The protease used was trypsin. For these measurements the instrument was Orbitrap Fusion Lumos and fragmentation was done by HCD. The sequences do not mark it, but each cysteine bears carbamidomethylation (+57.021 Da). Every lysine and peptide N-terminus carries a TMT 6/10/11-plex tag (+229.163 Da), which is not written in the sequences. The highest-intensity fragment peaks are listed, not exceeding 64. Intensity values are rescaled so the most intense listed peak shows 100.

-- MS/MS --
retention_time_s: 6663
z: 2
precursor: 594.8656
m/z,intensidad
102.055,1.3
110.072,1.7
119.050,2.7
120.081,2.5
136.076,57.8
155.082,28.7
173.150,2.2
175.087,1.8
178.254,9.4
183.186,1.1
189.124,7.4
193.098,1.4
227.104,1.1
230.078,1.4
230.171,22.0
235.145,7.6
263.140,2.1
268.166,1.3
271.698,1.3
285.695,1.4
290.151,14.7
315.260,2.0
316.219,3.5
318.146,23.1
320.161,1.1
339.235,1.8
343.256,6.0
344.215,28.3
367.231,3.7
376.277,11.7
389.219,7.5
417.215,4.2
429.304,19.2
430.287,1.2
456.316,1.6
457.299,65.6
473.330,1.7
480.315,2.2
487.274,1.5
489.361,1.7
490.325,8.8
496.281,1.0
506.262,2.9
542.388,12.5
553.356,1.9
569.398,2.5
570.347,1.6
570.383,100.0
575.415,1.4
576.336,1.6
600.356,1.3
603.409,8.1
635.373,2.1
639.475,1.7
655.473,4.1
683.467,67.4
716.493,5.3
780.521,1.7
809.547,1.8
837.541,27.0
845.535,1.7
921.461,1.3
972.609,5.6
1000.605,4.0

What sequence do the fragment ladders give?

The precursor at m/z 594.8656, charge 2+, has a neutral mass of 1187.717 Da.

b series, N-terminal end first, starting from the mass of a proton (1.007):
b1 344.215: +343.208 = N with the terminal +229.16
b2 457.299: +113.084 = L/I
b3 570.383: +113.084 = L/I
b4 683.467: +113.084 = L/I
b5 780.521: +97.054 = P
b6 837.541: +57.020 = G
b7 1000.605: +163.064 = Y
From the last b ion to the whole peptide (MH+, less water): 170.11 = a gap that fits A + V, or G + L/I (order open)

The steps fix NLLLPGY[170.11], where a mass stands for residues that they leave open. Read L as L or I.

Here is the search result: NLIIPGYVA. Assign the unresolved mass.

VA weighs 170.106, for the gap of 170.11.
Its calculated mass is 1187.712 Da, and the precursor gives 1187.717.

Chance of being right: 99%
Annotation: immonium Y 136.076, int. PG 155.082, y2+ 189.124, cleaved tag 230.171, int. YV-CO 235.145, int. YV 263.140, int. IPG 268.166, a1+ 316.219, int. PGY 318.146, int. GYV 320.161, b1+ 344.215, int. PGYV 417.215, a2+ 429.304, b2+ 457.299, y5+ 506.262, a3+ 542.388, b3-NH3+ 553.356, b3+ 570.383, a4+ 655.473, b4+ 683.467, b5+ 780.521, a6+ 809.547, b6+ 837.541, a7+ 972.609, b7+ 1000.605